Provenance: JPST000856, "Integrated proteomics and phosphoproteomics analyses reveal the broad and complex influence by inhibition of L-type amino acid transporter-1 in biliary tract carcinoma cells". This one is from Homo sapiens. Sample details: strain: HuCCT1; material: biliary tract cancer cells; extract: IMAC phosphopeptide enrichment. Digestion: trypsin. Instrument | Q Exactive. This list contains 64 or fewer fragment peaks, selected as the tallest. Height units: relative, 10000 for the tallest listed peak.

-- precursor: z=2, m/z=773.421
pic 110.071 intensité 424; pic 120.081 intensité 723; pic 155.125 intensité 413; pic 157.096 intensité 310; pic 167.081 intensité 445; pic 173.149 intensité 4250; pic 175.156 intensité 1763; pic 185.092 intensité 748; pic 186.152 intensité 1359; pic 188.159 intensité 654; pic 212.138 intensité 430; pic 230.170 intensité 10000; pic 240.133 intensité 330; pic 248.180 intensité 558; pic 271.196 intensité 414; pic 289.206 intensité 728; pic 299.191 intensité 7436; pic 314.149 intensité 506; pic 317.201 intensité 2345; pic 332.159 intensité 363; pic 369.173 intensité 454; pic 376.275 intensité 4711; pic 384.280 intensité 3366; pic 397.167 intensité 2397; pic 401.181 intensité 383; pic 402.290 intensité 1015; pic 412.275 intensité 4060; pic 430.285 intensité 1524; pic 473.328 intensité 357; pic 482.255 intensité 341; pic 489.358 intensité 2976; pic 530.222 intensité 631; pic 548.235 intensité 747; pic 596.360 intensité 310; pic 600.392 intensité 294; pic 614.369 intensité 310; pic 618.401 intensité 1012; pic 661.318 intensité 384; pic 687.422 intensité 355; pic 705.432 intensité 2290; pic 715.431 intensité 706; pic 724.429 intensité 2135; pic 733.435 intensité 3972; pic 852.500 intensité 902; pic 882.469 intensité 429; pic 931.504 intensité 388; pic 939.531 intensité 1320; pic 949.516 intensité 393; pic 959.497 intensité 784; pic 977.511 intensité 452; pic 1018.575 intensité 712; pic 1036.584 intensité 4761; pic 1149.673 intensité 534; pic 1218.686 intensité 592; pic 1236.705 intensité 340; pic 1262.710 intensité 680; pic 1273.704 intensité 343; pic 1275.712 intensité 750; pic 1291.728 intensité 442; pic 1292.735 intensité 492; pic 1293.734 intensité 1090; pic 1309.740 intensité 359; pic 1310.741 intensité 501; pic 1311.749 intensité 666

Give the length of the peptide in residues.
Number of residues: 9.

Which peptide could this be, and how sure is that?
(tmt)-S(ph)LPSFSEIK(tmt), probability 99%

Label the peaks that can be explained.
120.08 is imm(F) | 230.17 is intact tag | 314.15 is int. PSF-H2O | 332.16 is int. PSF | 369.17 is a1 | 376.28 is y1 | 397.17 is b1 | 412.28 is b2-H3PO4 | 482.26 is a2 | 489.36 is y2 | 548.24 is int. PSFSE | 596.36 is b4-H3PO4 | 600.39 is y3-H2O | 618.40 is y3 | 661.32 is int. PSFSEI | 687.42 is y4-H2O | 705.43 is y4 | 724.43 is prec-H3PO4^2 | 852.50 is y5 | 939.53 is y6 | 959.50 is b7-H3PO4 | 1018.58 is y7-H2O | 1036.58 is y7 | 1149.67 is y8

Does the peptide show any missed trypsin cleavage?
None.

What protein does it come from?
Histamine H1 receptor (HRH1, P35367), residues 230 to 238.